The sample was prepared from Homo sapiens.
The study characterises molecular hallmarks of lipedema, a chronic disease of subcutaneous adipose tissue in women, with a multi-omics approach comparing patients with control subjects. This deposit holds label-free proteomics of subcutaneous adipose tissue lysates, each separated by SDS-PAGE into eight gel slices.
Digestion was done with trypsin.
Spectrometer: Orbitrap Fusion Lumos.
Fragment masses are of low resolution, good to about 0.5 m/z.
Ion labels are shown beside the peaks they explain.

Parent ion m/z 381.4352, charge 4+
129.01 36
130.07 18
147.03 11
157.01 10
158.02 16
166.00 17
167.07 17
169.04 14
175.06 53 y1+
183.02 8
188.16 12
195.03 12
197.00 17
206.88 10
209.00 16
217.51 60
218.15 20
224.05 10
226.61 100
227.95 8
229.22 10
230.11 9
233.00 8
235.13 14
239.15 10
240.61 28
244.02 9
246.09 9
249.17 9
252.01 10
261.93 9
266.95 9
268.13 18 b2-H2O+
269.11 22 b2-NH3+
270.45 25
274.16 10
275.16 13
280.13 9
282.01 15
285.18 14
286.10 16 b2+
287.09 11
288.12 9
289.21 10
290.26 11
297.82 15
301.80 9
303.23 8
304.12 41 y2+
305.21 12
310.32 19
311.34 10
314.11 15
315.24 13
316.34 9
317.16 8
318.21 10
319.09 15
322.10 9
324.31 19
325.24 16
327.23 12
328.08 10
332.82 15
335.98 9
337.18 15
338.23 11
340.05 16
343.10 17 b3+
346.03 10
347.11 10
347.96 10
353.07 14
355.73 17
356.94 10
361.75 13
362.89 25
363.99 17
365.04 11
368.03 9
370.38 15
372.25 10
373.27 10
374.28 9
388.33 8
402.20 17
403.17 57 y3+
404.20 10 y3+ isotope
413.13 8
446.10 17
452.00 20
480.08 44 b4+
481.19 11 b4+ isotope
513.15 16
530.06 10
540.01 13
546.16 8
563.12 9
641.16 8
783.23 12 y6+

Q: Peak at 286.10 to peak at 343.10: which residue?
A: Delta = 57.00; match: glycine (G) (residue mass 57.02).

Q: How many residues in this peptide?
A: It has 12 residues.

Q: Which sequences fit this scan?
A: ERGHM[+15.9949]LENHVER 99%

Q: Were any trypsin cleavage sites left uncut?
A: 1 missed: after R2.

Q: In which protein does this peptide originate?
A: Inter-alpha-trypsin inhibitor heavy chain H1 (ITIH1, P19827), residues 553 to 564.